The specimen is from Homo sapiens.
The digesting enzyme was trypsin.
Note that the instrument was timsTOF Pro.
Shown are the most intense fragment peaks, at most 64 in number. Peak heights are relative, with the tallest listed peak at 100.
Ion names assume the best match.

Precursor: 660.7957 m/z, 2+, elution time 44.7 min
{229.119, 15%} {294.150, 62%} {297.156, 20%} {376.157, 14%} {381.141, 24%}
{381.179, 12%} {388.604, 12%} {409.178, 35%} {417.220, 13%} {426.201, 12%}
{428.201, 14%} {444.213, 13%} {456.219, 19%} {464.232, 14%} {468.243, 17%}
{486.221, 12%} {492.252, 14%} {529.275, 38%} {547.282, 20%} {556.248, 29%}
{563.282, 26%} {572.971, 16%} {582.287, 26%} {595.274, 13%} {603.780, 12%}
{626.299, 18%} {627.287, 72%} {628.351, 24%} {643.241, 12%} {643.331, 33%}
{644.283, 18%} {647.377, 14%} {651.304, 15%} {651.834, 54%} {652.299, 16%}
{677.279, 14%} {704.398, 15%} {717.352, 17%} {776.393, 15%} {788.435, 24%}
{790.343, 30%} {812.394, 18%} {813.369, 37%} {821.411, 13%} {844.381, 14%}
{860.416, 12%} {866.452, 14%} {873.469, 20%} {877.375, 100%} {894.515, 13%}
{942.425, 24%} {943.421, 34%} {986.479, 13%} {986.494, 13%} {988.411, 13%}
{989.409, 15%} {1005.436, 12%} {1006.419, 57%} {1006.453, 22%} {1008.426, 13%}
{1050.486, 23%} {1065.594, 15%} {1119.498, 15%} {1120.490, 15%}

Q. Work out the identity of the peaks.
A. 294.15 [y2+], 297.16 [b3-H2O+], 409.18 [y3+], 426.20 [b4-H2O+], 444.21 [b4+], 492.25 [y4-CH4SO+], 556.25 [y4+], 563.28 [y5-CH4SO+], 603.78 [y10++], 627.29 [y5+], 677.28 [b6-NH3+], 790.34 [y6+], 877.38 [y7+], 942.43 [y8-CH4SO+], 988.41 [y8-H2O+], 989.41 [y8-NH3+], 1006.42 [y8+], 1119.50 [y9+]

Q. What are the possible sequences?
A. NSLESYAFN(+0.98)M(+15.99)K [firm]

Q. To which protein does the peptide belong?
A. Heat shock cognate 71 kDa protein (HSPA8, P11142), residues 540 to 550.